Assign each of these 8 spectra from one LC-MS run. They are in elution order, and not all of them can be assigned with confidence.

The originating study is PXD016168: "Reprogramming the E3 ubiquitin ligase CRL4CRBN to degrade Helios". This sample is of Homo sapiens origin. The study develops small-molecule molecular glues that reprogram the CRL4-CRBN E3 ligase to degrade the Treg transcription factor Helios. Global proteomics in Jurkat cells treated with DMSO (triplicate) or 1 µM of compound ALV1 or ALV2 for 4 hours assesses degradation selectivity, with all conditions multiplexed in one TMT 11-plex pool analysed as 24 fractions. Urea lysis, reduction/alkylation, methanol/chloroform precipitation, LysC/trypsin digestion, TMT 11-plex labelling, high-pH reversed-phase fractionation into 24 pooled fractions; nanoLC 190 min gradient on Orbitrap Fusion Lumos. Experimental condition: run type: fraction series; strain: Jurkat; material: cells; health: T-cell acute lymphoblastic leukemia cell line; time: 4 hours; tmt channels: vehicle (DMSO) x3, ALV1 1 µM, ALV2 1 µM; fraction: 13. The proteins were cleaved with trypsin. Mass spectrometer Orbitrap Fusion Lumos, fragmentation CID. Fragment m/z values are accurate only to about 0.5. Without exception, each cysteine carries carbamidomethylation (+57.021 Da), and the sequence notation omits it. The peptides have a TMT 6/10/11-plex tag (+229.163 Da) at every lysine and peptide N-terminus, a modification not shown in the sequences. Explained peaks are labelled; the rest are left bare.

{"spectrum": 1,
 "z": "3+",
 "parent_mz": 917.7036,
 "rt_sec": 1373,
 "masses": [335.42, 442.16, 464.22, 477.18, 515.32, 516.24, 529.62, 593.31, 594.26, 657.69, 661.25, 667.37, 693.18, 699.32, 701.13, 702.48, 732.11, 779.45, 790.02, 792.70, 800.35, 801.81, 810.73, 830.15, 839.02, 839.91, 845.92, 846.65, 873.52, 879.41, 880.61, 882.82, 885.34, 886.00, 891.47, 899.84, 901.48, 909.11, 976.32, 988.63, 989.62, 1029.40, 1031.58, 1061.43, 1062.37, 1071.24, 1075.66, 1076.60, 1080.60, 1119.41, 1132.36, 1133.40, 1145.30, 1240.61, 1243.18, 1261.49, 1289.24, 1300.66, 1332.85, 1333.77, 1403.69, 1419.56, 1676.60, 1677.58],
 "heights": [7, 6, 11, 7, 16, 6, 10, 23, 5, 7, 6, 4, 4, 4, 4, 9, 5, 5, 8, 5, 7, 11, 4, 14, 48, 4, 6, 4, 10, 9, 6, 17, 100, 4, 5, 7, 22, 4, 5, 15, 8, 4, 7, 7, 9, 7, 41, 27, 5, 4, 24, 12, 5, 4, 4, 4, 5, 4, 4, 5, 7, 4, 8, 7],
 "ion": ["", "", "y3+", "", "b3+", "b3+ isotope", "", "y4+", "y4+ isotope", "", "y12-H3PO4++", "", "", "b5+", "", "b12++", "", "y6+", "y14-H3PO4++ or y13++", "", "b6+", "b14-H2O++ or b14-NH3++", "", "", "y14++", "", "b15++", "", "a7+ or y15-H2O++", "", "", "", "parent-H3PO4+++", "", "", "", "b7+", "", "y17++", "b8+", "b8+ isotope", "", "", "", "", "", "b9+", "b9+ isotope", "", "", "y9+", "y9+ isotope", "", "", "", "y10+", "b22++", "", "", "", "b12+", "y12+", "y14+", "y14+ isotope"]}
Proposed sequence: SPTPSTTSSPCASEADS(ph)GEEECR, 0.95
Share of listed intensity explained: 69%; Bond coverage: 15 of 22; Order not shown by the fragments: S1-T3, P4-S5, P10-C11, D16-S17, G18-E19, E21-C22

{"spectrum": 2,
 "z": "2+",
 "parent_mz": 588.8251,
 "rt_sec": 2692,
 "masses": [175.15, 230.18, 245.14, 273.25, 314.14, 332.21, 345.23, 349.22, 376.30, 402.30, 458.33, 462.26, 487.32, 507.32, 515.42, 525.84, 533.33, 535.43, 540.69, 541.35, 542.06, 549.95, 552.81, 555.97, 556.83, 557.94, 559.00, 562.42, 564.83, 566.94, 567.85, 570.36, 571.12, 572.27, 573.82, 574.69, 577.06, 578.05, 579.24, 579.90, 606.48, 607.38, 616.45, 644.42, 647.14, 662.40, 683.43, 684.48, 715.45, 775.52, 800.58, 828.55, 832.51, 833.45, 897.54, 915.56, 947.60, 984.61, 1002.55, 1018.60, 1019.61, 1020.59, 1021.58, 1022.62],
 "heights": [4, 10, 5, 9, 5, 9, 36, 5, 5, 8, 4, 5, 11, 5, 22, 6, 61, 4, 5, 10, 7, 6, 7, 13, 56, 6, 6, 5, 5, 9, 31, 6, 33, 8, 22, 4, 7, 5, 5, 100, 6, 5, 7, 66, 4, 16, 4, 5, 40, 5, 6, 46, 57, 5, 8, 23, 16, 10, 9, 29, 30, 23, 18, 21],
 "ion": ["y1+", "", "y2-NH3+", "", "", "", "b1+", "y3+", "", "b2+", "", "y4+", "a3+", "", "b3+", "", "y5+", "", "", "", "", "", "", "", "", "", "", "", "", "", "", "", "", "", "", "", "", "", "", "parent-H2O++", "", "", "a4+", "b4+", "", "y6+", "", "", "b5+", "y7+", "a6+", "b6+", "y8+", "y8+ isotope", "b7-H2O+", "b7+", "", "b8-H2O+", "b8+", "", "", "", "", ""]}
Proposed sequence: DGIEALSSR, 0.99
Share of listed intensity explained: 54%; Bond coverage: 8 of 8; Order not shown by the fragments: none

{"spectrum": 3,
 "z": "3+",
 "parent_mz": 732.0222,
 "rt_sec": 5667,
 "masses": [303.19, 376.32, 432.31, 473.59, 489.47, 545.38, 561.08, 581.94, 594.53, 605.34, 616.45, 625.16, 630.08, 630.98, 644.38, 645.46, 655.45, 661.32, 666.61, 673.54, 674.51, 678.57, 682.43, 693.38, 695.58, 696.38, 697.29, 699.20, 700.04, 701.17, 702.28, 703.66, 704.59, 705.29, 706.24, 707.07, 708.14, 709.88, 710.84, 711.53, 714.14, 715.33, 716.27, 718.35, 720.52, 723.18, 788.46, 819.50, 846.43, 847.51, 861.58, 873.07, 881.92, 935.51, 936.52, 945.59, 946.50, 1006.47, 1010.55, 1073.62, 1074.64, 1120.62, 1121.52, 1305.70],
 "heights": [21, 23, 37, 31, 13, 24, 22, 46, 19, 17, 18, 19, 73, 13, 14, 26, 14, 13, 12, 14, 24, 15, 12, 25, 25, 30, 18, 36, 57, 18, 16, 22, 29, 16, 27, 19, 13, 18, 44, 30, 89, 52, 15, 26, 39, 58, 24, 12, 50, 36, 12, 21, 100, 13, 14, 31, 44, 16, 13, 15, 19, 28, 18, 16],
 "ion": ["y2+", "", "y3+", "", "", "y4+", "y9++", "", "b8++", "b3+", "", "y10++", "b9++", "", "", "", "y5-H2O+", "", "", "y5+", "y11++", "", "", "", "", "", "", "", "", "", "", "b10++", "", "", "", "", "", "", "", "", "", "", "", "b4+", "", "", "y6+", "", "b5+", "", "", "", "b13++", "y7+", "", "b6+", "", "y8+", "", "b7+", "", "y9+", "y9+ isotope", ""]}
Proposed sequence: EMDLQVQNAM(ox)DQLEQR as its M+1 isotope, 0.75 or EMDLQVQN(deam)AM(ox)DQLEQR, 0.20

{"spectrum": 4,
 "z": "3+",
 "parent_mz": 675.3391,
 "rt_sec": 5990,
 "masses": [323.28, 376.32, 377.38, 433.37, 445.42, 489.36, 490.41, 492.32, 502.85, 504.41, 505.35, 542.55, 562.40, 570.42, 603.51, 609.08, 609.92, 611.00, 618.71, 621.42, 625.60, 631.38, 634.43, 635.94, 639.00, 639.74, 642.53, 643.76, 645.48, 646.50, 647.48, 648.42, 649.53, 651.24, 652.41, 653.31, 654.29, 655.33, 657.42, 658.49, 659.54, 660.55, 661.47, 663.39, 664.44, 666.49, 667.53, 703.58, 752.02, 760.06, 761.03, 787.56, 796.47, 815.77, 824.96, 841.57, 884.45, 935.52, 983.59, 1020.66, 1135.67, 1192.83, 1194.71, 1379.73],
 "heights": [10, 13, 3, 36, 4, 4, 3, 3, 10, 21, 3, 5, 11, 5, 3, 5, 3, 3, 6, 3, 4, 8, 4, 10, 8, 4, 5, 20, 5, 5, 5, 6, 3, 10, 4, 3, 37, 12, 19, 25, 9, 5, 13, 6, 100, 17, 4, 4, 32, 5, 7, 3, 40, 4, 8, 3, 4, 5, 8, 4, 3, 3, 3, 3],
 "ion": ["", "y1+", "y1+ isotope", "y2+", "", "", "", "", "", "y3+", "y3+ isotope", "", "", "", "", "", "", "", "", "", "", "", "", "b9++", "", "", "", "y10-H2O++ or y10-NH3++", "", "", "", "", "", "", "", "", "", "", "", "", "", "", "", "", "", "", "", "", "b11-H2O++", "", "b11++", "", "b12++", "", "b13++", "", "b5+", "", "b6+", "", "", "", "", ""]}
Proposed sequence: N(deam)NDFYVTGESYAGK, 0.55 or NN(deam)DFYVTGESYAGK, 0.40

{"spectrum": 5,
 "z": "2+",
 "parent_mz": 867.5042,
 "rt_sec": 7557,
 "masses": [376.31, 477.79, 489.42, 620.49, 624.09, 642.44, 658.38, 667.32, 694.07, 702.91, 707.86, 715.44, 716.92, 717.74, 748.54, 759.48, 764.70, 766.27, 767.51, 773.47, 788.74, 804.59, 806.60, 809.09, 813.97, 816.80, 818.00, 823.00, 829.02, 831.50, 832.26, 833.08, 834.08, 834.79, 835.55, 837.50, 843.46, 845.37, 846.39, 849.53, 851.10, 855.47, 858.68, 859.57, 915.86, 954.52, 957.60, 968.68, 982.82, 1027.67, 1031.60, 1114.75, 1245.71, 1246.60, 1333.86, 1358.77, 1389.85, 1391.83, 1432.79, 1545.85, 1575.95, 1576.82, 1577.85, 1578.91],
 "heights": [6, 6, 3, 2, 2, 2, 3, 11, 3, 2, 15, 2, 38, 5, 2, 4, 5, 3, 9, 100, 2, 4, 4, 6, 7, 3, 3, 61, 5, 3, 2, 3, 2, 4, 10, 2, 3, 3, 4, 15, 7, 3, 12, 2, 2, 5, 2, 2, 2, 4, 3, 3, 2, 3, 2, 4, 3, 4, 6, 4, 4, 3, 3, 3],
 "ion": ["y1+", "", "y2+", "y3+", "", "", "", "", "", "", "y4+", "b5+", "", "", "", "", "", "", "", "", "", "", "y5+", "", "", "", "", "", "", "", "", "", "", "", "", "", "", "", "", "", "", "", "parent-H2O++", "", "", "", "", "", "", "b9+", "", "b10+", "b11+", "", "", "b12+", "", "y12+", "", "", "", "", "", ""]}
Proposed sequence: IGNNSAAAVSMLK, 0.85 or other, 0.15
Share of listed intensity explained: 13%; Bond coverage: 7 of 12; Termini: one end was not made by the enzyme; Order not shown by the fragments: G2-S5

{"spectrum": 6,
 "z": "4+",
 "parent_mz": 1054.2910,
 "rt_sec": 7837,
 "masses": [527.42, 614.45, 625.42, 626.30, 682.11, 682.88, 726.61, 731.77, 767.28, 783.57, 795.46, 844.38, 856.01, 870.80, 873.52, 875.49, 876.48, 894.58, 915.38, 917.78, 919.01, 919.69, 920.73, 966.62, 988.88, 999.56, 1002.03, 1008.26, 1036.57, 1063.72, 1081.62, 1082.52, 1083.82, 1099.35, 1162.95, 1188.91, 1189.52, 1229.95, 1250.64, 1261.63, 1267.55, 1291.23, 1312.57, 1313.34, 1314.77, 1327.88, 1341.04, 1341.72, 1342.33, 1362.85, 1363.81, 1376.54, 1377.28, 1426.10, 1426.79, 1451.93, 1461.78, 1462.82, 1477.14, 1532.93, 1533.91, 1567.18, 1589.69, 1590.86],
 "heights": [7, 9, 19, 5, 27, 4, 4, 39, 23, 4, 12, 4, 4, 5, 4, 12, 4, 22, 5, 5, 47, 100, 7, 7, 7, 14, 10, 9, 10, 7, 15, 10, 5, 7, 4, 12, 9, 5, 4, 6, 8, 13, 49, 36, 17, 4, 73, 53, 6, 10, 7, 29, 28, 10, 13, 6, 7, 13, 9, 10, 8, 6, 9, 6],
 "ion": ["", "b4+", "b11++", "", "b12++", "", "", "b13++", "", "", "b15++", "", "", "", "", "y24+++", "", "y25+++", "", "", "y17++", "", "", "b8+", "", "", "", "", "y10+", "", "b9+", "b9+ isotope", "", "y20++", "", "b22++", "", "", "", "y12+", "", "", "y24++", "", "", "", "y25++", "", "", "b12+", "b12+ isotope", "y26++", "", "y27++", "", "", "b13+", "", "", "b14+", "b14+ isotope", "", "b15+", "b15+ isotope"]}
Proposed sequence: APESPPSADPALVAGPAEEAECPPPRQPQPAQNVLAAPR as its M+2 isotope, 0.60 or APESPPSADPALVAGPAEEAECPPPRQ(deam)PQPAQNVLAAPR as its M+1 isotope, 0.20 or APESPPSADPALVAGPAEEAECPPPRQPQ(deam)PAQNVLAAPR as its M+1 isotope, 0.05 or other, 0.15

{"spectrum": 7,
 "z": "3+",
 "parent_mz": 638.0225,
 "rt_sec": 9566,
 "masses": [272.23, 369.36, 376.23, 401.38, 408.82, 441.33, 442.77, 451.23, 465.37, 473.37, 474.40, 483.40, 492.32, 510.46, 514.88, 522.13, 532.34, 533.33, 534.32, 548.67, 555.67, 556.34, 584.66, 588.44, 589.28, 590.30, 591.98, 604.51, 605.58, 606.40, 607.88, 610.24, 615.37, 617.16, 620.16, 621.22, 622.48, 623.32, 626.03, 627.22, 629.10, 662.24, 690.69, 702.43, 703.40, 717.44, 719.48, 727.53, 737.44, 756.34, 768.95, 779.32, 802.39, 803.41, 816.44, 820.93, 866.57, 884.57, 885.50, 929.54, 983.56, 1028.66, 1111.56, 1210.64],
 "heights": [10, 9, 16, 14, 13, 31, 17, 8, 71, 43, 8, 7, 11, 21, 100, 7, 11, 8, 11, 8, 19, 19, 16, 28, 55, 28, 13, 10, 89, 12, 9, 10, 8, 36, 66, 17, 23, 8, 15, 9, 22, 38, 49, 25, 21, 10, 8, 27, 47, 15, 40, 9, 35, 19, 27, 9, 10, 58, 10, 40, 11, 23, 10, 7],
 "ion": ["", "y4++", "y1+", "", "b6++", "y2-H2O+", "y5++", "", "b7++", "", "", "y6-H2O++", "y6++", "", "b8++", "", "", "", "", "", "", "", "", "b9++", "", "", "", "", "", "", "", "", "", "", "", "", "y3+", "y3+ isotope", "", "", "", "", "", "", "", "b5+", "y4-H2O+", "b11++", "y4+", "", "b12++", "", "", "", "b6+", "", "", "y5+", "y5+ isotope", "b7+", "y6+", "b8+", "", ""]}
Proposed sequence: TPSSDVLVFDYT(-h2o)K, 0.90
Share of listed intensity explained: 43%; Bond coverage: 8 of 12; Order not shown by the fragments: T1-D5

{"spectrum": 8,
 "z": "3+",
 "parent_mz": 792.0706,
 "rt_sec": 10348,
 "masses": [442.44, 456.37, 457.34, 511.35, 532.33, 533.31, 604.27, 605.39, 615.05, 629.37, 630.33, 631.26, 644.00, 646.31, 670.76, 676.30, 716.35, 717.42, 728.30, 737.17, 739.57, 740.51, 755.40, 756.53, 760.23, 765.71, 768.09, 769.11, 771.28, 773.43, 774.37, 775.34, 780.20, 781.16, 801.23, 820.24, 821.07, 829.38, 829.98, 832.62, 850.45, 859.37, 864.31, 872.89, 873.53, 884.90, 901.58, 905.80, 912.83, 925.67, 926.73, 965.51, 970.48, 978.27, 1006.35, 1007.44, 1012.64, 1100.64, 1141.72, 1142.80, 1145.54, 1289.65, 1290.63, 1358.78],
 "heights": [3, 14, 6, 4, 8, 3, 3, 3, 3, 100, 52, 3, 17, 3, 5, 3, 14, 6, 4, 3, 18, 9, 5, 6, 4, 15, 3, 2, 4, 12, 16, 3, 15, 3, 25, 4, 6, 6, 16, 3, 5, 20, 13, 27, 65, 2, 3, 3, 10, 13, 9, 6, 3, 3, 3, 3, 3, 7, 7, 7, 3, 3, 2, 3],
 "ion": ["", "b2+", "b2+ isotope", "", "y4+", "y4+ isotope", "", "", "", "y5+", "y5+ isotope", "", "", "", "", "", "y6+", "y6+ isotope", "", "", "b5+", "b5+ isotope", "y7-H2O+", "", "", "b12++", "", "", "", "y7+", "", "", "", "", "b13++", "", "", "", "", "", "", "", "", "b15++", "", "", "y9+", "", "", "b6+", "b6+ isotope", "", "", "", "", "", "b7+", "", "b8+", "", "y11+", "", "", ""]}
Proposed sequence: LLPSVWSESEDGAGSPPPYR as its M+1 isotope, 0.99
Share of listed intensity explained: 54%; Bond coverage: 12 of 19; Order not shown by the fragments: L1-L2, P3-V5, E10-D11, P17-R20